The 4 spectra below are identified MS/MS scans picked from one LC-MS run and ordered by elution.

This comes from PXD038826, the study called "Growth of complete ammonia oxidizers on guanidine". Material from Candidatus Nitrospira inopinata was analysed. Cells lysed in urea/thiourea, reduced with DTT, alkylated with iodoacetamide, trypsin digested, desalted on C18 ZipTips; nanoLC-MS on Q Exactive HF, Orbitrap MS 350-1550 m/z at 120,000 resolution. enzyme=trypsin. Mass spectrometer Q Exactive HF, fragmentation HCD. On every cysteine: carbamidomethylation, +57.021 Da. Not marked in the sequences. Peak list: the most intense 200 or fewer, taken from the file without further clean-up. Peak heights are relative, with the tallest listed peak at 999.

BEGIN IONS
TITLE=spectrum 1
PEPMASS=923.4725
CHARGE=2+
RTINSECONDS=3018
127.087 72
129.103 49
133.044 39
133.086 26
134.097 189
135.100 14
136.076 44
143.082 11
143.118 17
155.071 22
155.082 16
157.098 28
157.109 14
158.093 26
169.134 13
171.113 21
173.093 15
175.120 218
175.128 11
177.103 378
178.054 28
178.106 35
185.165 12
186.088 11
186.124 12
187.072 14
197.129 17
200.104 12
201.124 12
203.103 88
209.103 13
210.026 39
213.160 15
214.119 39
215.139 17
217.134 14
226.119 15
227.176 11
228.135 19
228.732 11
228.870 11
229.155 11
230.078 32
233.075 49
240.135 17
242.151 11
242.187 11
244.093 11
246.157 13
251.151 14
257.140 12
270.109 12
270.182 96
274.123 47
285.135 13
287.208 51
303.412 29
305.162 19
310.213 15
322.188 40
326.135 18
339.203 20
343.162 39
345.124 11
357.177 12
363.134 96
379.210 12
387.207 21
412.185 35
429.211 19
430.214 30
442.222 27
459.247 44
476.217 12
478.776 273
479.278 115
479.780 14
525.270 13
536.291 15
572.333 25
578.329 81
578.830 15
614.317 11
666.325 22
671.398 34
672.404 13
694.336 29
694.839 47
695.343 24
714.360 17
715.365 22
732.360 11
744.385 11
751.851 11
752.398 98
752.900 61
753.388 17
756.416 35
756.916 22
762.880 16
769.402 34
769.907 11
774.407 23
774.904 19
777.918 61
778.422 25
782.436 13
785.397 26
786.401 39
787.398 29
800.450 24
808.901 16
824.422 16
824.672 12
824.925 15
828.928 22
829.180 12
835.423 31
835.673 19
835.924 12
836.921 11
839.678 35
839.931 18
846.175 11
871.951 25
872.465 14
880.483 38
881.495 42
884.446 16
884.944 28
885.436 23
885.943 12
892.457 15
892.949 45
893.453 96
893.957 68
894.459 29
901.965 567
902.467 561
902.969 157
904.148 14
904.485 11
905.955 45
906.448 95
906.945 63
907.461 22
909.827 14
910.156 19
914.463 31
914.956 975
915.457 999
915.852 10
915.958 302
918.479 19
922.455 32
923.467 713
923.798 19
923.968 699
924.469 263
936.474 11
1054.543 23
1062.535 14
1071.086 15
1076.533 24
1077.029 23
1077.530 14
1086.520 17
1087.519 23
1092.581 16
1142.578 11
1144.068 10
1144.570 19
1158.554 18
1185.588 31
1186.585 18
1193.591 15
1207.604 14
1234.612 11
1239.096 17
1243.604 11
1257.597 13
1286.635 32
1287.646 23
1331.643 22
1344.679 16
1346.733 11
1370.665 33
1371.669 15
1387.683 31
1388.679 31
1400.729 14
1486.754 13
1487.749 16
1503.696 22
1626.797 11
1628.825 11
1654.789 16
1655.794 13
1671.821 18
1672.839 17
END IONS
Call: (+43.01)-GLESLTMDREVLHFR 90%
Calculated mass: 1844.9203 Da
Precursor mass error: +5.5 ppm
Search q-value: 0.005
From protein: Argininosuccinate synthase (argG, A0A0S4KP38)
Position in protein: 290-304
Species: Candidatus Nitrospira
Measured neutral mass: 1844.930 Da
Order taken from the database: G1-L2, S4-M7
Annotated peaks:
157.109 y1-H2O
158.093 y1-NH3
175.120 y1
186.124 a2
214.119 b2
305.162 y2-NH3
322.188 y2
343.162 b3
412.185 b4-H2O
442.222 y3-NH3
459.247 y3
478.776 y7 2+
479.278 y7 2+ M+1
479.780 y7 2+ M+2
525.270 b5-H2O
536.291 y8 2+
572.333 y4
671.398 y5
672.404 y5 M+1
752.398 y12 2+
752.900 y12 2+ M+1
762.880 b13 2+
782.436 y6-H2O
800.450 y6
914.463 prec-H2O 2+
914.956 prec-NH3 2+
915.457 prec-NH3 2+ M+1
915.958 prec-NH3 2+ M+2
923.467 prec 2+
923.968 prec 2+ M+1
924.469 prec 2+ M+2
1054.543 y8-NH3
1185.588 y9-NH3
1186.585 y9-NH3 M+1
1286.635 y10-NH3
1287.646 y10-NH3 M+1
1370.665 b12-NH3
1371.669 b12-NH3 M+1
1387.683 b12
1388.679 b12 M+1
1486.754 y12-NH3
1487.749 y12-NH3 M+1
1654.789 b14-NH3
1655.794 b14-NH3 M+1
1671.821 b14
1672.839 b14 M+1

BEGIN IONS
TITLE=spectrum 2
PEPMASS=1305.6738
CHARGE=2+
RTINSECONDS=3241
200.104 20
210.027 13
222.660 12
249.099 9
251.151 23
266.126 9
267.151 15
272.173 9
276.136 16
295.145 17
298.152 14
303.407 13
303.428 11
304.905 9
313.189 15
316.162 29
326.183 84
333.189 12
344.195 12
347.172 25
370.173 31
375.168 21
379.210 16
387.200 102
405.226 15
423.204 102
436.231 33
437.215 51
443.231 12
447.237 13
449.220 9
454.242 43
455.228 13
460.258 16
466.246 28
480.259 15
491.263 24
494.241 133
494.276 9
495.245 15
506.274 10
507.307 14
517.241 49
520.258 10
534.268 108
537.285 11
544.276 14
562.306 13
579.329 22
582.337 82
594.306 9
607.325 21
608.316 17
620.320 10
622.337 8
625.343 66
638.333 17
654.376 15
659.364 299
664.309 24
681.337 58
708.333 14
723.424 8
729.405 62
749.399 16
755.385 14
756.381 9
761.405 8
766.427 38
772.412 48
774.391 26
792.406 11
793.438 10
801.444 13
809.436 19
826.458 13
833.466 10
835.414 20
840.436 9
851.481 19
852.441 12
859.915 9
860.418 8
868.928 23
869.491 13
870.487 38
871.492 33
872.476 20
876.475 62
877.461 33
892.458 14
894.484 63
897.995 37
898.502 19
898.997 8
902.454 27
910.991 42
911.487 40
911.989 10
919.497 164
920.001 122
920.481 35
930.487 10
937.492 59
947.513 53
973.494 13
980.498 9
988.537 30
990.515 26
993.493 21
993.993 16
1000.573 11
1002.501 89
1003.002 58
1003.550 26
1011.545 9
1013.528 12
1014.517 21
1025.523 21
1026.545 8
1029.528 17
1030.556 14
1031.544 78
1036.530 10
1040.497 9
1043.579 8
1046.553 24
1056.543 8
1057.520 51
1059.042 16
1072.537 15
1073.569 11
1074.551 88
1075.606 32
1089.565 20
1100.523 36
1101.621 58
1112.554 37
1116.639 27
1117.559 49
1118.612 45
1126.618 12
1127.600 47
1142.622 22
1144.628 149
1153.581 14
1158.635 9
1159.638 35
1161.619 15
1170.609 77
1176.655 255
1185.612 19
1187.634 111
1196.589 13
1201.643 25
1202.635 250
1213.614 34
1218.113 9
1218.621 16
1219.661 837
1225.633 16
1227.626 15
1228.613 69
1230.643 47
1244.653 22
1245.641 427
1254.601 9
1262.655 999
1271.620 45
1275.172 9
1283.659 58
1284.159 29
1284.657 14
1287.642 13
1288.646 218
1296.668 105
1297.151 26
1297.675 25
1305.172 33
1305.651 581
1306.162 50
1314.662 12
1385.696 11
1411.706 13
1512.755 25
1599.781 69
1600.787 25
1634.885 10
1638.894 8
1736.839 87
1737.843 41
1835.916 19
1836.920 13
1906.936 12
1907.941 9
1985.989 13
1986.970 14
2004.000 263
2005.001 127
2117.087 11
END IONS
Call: FFQAIPAVHSTDALSGQNFVFGTR 90%
Calculated mass: 2609.3027 Da
Precursor mass error: +11.6 ppm
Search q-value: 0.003
From protein: Multidrug efflux system protein (acrB, A0A0S4KMK0)
Position in protein: 594-617
Species: Candidatus Nitrospira
Measured neutral mass: 2609.333 Da
Order taken from the database: G16-Q17, N18-F19, G22-T23
Annotated peaks:
267.151 a2
295.145 b2
316.162 y3-NH3
333.189 y3
423.204 b3
466.246 a4
480.259 y4
494.241 b4
495.245 b4 M+1
562.306 y5-NH3
579.329 y5
607.325 b5
840.436 y7
859.915 y16-H2O 2+
860.418 y16-H2O 2+ M+1
868.928 y16 2+
993.493 y19-H2O 2+
993.993 y19-H2O 2+ M+1
1002.501 y19 2+
1003.002 y19 2+ M+1
1011.545 b9
1025.523 y9
1057.520 b20-NH3 2+
1059.042 y20 2+
1112.554 y10
1218.621 b23 2+
1225.633 y11
1296.668 y12
1297.151 prec-NH3 2+
1297.675 y12 M+1
1314.662 b12
1385.696 b13
1411.706 y13
1512.755 y14
1599.781 y15
1600.787 y15 M+1
1736.839 y16
1737.843 y16 M+1
1835.916 y17
1836.920 y17 M+1
1906.936 y18
1907.941 y18 M+1
1985.989 y19-H2O
2004.000 y19
2005.001 y19 M+1
2117.087 y20

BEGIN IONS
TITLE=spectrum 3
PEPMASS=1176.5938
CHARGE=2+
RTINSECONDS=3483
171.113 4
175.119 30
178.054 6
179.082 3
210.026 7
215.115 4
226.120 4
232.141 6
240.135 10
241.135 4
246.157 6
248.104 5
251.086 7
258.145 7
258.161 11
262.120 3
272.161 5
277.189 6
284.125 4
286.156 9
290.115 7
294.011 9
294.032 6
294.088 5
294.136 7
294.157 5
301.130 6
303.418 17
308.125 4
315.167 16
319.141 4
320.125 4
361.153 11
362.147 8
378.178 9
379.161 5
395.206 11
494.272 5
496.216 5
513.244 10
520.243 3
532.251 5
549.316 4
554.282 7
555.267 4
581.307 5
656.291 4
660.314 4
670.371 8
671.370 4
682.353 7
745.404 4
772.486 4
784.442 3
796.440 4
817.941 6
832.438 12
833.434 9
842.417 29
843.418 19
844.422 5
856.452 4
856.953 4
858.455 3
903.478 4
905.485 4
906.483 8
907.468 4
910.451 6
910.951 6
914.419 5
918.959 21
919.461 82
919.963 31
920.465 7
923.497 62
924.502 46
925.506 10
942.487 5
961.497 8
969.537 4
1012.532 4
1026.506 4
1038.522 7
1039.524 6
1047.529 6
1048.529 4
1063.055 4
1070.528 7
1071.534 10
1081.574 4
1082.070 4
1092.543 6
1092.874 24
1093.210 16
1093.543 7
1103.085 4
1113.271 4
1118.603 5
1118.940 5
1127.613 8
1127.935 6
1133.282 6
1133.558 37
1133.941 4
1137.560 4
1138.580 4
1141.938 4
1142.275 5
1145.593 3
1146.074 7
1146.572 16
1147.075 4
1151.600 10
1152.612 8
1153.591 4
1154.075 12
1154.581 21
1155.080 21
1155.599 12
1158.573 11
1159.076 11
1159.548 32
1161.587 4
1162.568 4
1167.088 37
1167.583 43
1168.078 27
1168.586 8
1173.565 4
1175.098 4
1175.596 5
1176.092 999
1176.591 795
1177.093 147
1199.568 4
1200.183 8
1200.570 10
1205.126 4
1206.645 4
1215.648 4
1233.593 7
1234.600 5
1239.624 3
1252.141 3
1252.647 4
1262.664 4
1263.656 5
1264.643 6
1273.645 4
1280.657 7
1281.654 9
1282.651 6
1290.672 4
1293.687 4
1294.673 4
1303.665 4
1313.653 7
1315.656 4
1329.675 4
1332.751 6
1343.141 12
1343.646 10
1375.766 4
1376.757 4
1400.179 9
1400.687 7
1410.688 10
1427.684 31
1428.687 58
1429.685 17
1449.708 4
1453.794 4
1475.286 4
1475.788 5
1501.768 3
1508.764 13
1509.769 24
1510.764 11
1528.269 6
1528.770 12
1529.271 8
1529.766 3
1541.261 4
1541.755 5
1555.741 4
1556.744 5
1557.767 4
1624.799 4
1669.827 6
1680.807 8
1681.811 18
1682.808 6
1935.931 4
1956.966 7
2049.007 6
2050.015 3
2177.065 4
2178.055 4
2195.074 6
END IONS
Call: WVLDRGDVEELDQITSVYGR as its M+2 isotope 99%
Calculated mass: 2349.1601 Da
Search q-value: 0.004
From protein: Phosphomethylpyrimidine synthase (thiC, A0A0S4KUR0)
Position in protein: 103-122
Species: Candidatus Nitrospira
Measured neutral mass: 2351.173 Da (M+2 peak)
Order taken from the database: W1-V2, L3-D4, G6-D7, V8-E9
Annotated peaks:
175.119 y1
215.115 y2-NH3
232.141 y2
258.161 a2
286.156 b2
378.178 y3-NH3
395.206 y3
494.272 y4
581.307 y5
670.371 b5
671.370 b5 M+1
682.353 y6
842.417 b7
843.418 b7 M+1
844.422 b7 M+2
905.485 y8-H2O
906.483 y8-H2O M+1
910.451 y16-NH3 2+
910.951 y16-NH3 2+ M+1
918.959 y16 2+
919.461 y16 2+ M+1
919.963 y16 2+ M+2
920.465 y16 2+ M+3
923.497 y8
924.502 y8 M+1
925.506 y8 M+2
1038.522 y9
1039.524 y9 M+1
1070.528 b9
1071.534 b9 M+1
1151.600 y10
1152.612 y10 M+1
1175.596 prec 2+
1176.092 prec 2+ M+1
1176.591 prec 2+ M+2
1177.093 prec 2+ M+3
1199.568 b10
1200.570 b10 M+1
1280.657 y11
1281.654 y11 M+1
1282.651 y11 M+2
1427.684 b12
1428.687 b12 M+1
1429.685 b12 M+2
1508.764 y13
1509.769 y13 M+1
1510.764 y13 M+2
1555.741 b13
1556.744 b13 M+1
1680.807 y15
1681.811 y15 M+1
1682.808 y15 M+2

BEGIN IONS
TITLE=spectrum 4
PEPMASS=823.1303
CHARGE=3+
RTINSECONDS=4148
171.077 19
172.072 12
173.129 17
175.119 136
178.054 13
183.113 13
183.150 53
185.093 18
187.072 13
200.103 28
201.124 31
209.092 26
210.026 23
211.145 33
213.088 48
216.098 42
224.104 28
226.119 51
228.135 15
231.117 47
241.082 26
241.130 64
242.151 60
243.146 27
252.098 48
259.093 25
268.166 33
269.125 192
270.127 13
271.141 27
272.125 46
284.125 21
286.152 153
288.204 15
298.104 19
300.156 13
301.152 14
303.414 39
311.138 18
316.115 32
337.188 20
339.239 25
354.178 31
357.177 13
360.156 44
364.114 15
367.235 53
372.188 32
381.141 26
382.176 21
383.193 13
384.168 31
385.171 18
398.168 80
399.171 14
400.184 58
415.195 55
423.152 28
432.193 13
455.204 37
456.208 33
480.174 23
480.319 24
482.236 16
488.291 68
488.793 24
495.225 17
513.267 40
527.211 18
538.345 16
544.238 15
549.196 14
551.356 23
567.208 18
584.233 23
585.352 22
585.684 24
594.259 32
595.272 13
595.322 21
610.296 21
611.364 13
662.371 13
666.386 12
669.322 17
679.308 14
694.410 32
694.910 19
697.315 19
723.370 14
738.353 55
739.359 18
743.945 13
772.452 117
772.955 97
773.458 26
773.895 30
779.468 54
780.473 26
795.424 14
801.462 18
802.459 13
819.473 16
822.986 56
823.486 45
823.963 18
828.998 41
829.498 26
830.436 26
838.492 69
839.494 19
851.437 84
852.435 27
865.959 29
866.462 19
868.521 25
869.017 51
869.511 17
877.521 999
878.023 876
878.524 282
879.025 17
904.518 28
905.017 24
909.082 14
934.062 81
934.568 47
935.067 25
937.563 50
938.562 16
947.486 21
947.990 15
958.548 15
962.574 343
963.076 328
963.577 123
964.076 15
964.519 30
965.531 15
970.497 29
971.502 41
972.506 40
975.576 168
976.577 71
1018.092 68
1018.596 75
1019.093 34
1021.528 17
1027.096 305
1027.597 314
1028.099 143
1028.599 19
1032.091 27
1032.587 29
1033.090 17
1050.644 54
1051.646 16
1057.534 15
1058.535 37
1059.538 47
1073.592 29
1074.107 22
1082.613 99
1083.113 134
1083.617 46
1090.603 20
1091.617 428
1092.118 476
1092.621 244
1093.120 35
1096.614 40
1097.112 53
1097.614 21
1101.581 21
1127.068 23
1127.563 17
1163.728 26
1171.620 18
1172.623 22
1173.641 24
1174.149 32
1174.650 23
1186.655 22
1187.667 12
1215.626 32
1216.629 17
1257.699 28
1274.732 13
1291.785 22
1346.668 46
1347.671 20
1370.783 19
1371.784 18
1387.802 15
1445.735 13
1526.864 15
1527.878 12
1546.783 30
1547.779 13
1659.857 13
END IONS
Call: NK(+43.01)EEGLPIGVIAIDSIFSPIRR 90%
Calculated mass: 2466.3595 Da
Precursor mass error: +3.9 ppm
From protein: DNA-directed RNA polymerase subunit alpha (rpoA, A0A0S4KU95)
Position in protein: 175-196
Species: Candidatus Nitrospira
Measured neutral mass: 2466.369 Da
Order taken from the database: N1-K2, A12-I13, S15-R21
Annotated peaks:
173.129 internal-SI-CO
175.119 y1
183.113 internal-SI-H2O
183.150 internal-LP-CO
185.093 internal-SP
187.072 internal-EG
201.124 internal-SI
211.145 internal-LP
241.082 internal-EE-H2O
259.093 internal-EE
268.166 internal-GLP
269.125 b2-NH3
270.127 b2-NH3 M+1
286.152 b2
298.104 internal-EEG-H2O
300.156 internal-EGL
301.152 internal-K(+43.01)E
316.115 internal-EEG
367.235 internal-PIGV
398.168 b3-NH3
399.171 b3-NH3 M+1
415.195 b3
480.319 internal-PIGVI
488.291 y8 2+
488.793 y8 2+ M+1
527.211 b4-NH3
544.238 b4
551.356 internal-PIGVIA
584.233 b5-NH3
611.364 y5-NH3
694.410 y12 2+
694.910 y12 2+ M+1
697.315 b6-NH3
743.945 y13 2+
772.452 y14 2+
772.955 y14 2+ M+1
773.458 y14 2+ M+2
828.998 y15 2+
829.498 y15 2+ M+1
868.521 y16-H2O 2+
869.017 y16-NH3 2+
869.511 y16-NH3 2+ M+1
877.521 y16 2+
878.023 y16 2+ M+1
878.524 y16 2+ M+2
879.025 y16 2+ M+3
934.062 y17 2+
934.568 y17 2+ M+1
935.067 y17 2+ M+2
958.548 y8-NH3
962.574 y18 2+
963.076 y18 2+ M+1
963.577 y18 2+ M+2
964.076 y18 2+ M+3
975.576 y8
976.577 y8 M+1
1018.092 y19-H2O 2+
1018.596 y19-H2O 2+ M+1
1019.093 y19-H2O 2+ M+2
1027.096 y19 2+
1027.597 y19 2+ M+1
1028.099 y19 2+ M+2
1028.599 y19 2+ M+3
1082.613 y20-H2O 2+
1083.113 y20-H2O 2+ M+1
1083.617 y20-H2O 2+ M+2
1090.603 y9
1091.617 y20 2+
1092.118 y20 2+ M+1
1092.621 y20 2+ M+2
1093.120 y20 2+ M+3
1186.655 y10-NH3
1187.667 y10-NH3 M+1
1257.699 y11-NH3
1274.732 y11
1370.783 y12-NH3
1371.784 y12-NH3 M+1
1387.802 y12
1526.864 y14-NH3
1527.878 y14-NH3 M+1